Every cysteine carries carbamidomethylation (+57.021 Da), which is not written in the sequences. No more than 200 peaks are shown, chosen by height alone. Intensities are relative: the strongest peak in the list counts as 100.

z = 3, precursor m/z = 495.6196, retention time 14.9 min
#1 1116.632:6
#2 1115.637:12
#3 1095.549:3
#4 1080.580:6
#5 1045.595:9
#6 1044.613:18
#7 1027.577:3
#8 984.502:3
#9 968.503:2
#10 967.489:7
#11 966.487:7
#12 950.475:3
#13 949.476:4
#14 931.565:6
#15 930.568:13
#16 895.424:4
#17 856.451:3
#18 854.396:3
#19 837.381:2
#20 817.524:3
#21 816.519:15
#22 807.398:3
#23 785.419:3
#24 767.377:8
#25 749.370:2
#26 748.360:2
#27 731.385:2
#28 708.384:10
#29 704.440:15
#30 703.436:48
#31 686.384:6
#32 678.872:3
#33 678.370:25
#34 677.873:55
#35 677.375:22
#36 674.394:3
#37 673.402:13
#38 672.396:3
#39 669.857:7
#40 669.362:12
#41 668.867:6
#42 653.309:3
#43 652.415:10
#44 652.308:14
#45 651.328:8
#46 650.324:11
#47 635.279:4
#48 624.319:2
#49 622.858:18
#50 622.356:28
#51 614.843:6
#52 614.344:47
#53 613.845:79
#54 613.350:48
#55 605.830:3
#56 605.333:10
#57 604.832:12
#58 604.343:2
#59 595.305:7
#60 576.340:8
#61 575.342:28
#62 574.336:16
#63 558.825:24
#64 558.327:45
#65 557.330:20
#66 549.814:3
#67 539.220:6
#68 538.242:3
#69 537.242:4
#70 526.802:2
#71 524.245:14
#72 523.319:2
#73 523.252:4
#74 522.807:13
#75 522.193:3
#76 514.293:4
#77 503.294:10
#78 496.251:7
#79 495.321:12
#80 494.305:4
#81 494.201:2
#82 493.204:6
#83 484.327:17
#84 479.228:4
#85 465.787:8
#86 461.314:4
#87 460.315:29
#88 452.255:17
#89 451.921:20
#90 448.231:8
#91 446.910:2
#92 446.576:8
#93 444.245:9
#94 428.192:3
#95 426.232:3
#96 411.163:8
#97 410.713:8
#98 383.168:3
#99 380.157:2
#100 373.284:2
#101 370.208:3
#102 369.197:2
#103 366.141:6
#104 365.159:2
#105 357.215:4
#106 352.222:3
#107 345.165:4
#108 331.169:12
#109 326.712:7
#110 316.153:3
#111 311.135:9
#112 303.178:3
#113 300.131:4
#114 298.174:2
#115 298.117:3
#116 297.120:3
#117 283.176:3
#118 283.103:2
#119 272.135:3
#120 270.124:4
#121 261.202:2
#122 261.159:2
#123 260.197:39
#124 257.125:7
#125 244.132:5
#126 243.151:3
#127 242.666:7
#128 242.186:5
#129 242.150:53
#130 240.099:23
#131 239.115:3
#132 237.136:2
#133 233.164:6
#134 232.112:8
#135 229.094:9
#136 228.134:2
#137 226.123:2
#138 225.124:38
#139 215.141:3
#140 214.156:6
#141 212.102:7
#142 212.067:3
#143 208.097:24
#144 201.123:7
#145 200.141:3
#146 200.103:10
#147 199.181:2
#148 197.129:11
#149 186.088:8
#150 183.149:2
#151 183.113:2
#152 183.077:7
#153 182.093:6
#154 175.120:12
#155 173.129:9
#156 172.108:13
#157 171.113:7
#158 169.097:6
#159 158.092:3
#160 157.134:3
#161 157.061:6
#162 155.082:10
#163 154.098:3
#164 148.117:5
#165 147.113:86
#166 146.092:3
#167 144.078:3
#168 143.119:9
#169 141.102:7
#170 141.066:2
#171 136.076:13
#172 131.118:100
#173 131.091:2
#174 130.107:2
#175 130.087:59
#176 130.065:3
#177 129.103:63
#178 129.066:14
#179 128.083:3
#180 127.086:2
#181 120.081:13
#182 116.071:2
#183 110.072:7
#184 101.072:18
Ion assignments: 147.11 (y1 +K); 260.20 (y2 +I); 373.28 (y3 +L); 460.32 (y4 +S); 575.34 (y5 +D); 703.44 (y6 +K); 352.22 (y6^2); 816.52 (y7 +I); 930.57 (y8 +N); 465.79 (y8^2); 1044.61 (y9 +N); 522.81 (y9^2); 1115.64 (y10 +A); 558.33 (y10^2); 622.36 (y11^2 +Q); 686.38 (y12^2 +Q); 242.15 (b2 +LQ); 370.21 (b3 +Q); 129.10 (y1-H2O); 130.09 (y1-NH3); 242.19 (y2-H2O); 557.33 (y5-H2O); 1027.58 (y9-NH3); 514.29 (y9-NH3^2); 549.81 (y10-NH3^2); 613.35 (y11-H2O^2); 613.85 (y11-NH3^2); 677.38 (y12-H2O^2); 677.87 (y12-NH3^2); 225.12 (b2-NH3); 652.31 (b6-NH3); 1095.55 (b10-NH3); 214.16 (a2); 158.09 (int(AN-CO)); 172.11 (int(QA-CO)); 173.13 (int(SL-CO)); 183.11 (int(SL-H2O)); 186.09 (int(AN)); 200.10 (int(QA)); 200.14 (int(NI-CO)); 201.12 (int(SL)); 228.13 (int(NI)); 229.09 (int(NN)); 244.13 (int(KD)); 257.13 (int(QQ)); 300.13 (int(ANN)); 316.15 (int(DSL)); 357.22 (int(IKD)); 428.19 (int(QANN)); 444.25 (int(IKDS)); 101.07 (imm. Q); 130.11 (y1-H2O isotope); 131.09 (y1-NH3 isotope); 148.12 (y1 isotope); 243.15 (b2 isotope); 261.20 (y2 isotope); 461.31 (y4 isotope); 558.83 (y10^2 isotope); 576.34 (y5 isotope); 614.34 (y11-NH3^2 isotope); 614.84 (y11-NH3^2 2nd isotope); 622.86 (y11^2 isotope); 653.31 (b6-NH3 isotope); 678.37 (y12-NH3^2 isotope); 678.87 (y12-NH3^2 2nd isotope); 704.44 (y6 isotope); 817.52 (y7 isotope); 931.57 (y8 isotope); 1116.63 (y10 isotope)
Call: LQQANNIKDSLIK
Estimated probability: 99%
Next best: none found
Modified residues: none
Monoisotopic mass: 1483.8358 Da
Cleavages seen: 12 of 12
From protein: Uncharacterized protein (PF3D7_0927100, Q8I2N8)
Protein positions: 154-166
Observed mass: 1483.837 Da
Residues whose order the peaks leave open: none

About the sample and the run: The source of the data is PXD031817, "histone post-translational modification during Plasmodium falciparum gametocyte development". Source organism: Plasmodium falciparum 3D7. Experimental condition: strain: 3D7; material: gametocytes; extract: acid-extracted histones, in-gel digest. The protein sample was treated with trypsin for digestion. What were the spectra measured on? Q Exactive Plus.